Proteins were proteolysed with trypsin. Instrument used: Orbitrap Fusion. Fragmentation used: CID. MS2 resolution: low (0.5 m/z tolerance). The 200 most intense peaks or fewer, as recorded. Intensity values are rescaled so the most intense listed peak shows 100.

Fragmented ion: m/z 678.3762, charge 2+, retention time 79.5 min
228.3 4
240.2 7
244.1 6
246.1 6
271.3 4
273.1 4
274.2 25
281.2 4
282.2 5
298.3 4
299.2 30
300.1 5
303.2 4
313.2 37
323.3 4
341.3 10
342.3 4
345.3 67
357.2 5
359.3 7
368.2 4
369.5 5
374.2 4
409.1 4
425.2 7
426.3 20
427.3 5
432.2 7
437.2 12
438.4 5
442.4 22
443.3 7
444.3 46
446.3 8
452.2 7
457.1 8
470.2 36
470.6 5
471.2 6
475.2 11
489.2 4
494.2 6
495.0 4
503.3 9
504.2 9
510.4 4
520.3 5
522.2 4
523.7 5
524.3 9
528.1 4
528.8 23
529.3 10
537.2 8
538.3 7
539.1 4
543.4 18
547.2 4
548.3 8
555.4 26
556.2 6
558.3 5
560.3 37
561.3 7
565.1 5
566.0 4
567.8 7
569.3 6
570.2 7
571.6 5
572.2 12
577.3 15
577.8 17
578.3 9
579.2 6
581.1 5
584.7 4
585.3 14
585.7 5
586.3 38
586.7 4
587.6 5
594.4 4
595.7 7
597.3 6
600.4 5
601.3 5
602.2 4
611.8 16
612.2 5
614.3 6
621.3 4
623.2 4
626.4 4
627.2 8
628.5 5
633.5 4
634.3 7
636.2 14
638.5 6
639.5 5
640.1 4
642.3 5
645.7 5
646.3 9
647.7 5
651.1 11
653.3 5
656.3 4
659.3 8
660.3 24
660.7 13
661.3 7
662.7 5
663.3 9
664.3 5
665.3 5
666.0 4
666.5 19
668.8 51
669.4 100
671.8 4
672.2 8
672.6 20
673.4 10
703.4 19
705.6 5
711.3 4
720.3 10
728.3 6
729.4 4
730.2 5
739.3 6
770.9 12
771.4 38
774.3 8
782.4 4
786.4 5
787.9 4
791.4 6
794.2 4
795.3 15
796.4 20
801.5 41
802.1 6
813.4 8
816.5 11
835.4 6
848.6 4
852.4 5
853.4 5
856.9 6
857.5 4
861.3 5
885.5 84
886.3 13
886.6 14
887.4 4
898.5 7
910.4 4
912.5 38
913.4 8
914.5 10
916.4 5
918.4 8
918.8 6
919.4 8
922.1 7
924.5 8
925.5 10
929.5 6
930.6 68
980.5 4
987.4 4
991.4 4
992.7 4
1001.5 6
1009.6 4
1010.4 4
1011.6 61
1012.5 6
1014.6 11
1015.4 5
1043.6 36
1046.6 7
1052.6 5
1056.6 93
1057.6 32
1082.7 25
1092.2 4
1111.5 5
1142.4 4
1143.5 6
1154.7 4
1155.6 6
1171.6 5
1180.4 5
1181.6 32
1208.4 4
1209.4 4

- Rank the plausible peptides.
  - LAQLEEEVVAVR: firm, 99%

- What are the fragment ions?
  m/z 274.2: y2+
m/z 313.2: b3+
m/z 345.3: y3+
m/z 426.3: b4+
m/z 444.3: y4+
m/z 543.4: y5+
m/z 555.4: b5+
m/z 556.2: b5+ 13C
m/z 586.3: y10++
m/z 669.4: prec-H2O++
m/z 672.6: y6+
m/z 673.4: y6+ 13C
m/z 796.4: b7-NH3+
m/z 801.5: y7+
m/z 813.4: b7+
m/z 912.5: b8+
m/z 913.4: b8+ 13C
m/z 930.6: y8+
m/z 1011.6: b9+
m/z 1012.5: b9+ 13C
m/z 1043.6: y9+
m/z 1082.7: b10+
m/z 1181.6: b11+

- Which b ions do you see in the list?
  b3, b4, b5, b7, b8, b9, b10 and b11.

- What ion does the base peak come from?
  For m/z 669.4, the assignment is prec-H2O++: the whole peptide after loss of water.